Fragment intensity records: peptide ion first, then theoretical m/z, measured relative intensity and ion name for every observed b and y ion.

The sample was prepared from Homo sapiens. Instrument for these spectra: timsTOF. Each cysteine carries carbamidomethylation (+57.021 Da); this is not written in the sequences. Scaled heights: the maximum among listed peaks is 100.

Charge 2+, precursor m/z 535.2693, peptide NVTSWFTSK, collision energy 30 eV
214.119 25 b2
234.145 28 y2
315.166 19 b3
335.193 27 y3
482.261 36 y4
668.340 28 y5
735.346 20 b6
755.372 33 y6
856.420 100 y7
955.488 12 y8

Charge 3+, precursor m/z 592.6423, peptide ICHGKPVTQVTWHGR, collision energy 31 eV
347.179 34 b6²⁺
369.199 36 y3
378.201 60 y6²⁺
411.181 39 b3
442.230 93 y7²⁺
468.202 35 b4
492.754 62 y8²⁺
555.279 100 y4
560.800 20 b10²⁺
590.815 62 y10²⁺
596.297 18 b5
654.862 37 y11²⁺
656.326 78 y5
683.373 42 y12²⁺
751.902 57 y13²⁺
755.395 28 y6
792.419 15 b7
831.918 31 y14²⁺
883.453 49 y7
984.501 17 y8
1021.525 24 b9
1120.593 18 b10
1180.622 27 y10

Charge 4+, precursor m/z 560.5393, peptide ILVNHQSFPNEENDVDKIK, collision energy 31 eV
260.197 37 y2
388.292 38 y3
480.753 74 y8²⁺
503.319 42 y4
577.346 26 b5
602.296 33 y10²⁺
602.387 21 y5
650.823 100 y11²⁺
705.404 42 b6
717.414 29 y6
724.357 64 y12²⁺
767.873 56 y13²⁺
792.436 49 b7
819.381 44 b14²⁺
831.457 30 y7
831.902 31 y14²⁺
939.505 53 b8
960.500 30 y8
990.477 25 b17²⁺
1089.542 31 y9
1150.600 33 b10
1203.585 47 y10
1300.638 23 y11

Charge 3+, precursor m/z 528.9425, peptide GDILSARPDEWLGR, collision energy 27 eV
266.156 34 y4²⁺
531.304 100 y4
593.802 30 y10²⁺
650.344 47 y11²⁺
660.346 62 y5
706.886 79 y12²⁺
872.426 51 y7

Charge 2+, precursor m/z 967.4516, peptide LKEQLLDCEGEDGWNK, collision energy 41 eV
447.235 96 y3
504.257 88 y4
612.372 45 b5
725.456 95 b6
805.348 38 y7
840.483 100 b7
1129.556 67 b9
1209.448 71 y10

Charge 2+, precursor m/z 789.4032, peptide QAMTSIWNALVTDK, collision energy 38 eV
262.140 43 y2
331.143 60 b3
363.187 53 y3
432.191 41 b4
462.256 36 y4
575.340 66 y5
632.307 37 b6
646.377 41 y6
760.420 23 y7
932.429 19 b8
946.499 100 y8
1003.467 57 b9
1059.583 32 y9
1146.615 16 y10
1247.663 29 y11
1378.703 18 y12
1449.741 18 y13

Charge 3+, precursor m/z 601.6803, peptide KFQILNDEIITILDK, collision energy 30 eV
262.140 20 y2
351.723 20 y6²⁺
375.224 49 y3
404.229 15 b3
408.265 26 y7²⁺
430.237 26 b7²⁺
488.308 17 y4
494.759 22 b8²⁺
517.313 18 b4
589.356 47 y5
630.397 27 b5
643.864 15 y11²⁺
658.366 26 b11²⁺
702.440 100 y6
744.440 15 b6
815.524 9 y7
859.467 11 b7
944.566 7 y8
988.510 20 b8
1059.593 11 y9
1101.594 19 b9
1173.636 7 y10
1214.678 9 b10

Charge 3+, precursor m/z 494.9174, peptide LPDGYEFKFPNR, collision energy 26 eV
326.171 43 b3
386.215 21 y3
404.727 52 y6²⁺
533.283 43 y4
550.780 31 y8²⁺
579.291 33 y9²⁺
636.804 64 y10²⁺
661.378 28 y5
685.330 100 y11²⁺
808.446 15 y6
937.489 31 y7
1097.530 39 b9
1157.574 18 y9

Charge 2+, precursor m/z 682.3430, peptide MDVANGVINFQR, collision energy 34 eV
247.075 100 b2
303.178 76 y2
346.143 57 b3
417.180 22 b4
564.289 52 y4
588.245 41 b6
677.373 65 y5
776.441 40 y6
800.397 45 b8
833.463 45 y7
947.506 43 y8
1018.543 41 y9

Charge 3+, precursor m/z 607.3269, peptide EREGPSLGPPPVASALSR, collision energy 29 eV
262.151 68 y2
385.196 72 b7²⁺
413.706 81 b8²⁺
449.261 53 y9²⁺
462.233 83 b9²⁺
472.215 37 b4
497.788 98 y10²⁺
510.759 100 b10²⁺
526.298 62 y11²⁺
533.304 87 y5
559.285 21 b11²⁺
604.341 44 y6
656.300 31 b6
703.394 41 y15²⁺
703.410 70 y7
769.384 45 b7
800.462 15 y8
826.405 63 b8
897.515 42 y9
994.568 60 y10